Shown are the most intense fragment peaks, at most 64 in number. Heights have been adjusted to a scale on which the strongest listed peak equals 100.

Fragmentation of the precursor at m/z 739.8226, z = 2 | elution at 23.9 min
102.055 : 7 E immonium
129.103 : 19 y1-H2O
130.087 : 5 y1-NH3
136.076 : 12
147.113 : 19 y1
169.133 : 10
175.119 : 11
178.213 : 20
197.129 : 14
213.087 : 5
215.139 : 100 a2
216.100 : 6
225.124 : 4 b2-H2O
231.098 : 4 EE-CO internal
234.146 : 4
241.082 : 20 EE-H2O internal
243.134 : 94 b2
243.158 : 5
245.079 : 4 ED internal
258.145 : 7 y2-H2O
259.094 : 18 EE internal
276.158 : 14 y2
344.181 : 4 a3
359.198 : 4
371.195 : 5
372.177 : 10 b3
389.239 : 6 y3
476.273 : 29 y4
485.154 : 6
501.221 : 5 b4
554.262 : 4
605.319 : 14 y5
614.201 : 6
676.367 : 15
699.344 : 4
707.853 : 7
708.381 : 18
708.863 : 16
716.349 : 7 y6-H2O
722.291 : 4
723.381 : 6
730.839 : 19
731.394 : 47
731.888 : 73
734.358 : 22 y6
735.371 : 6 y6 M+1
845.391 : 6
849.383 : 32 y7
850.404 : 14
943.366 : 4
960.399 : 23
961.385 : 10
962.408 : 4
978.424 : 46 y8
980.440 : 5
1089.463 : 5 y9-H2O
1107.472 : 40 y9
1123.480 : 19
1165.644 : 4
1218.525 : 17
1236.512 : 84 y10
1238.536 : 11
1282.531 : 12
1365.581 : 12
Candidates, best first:
* LEEEEDEESLEK, probability 0.99
Modified residues: none | Molecular formula: C60H95N13O30 | Matched intensity: 57% | Order taken from the database: L1-E2

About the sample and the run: Sample details: run type: standard; material: synthetic tryptic peptide pool. Measured on Orbitrap Fusion ETD (HCD). Material: synthetic peptides.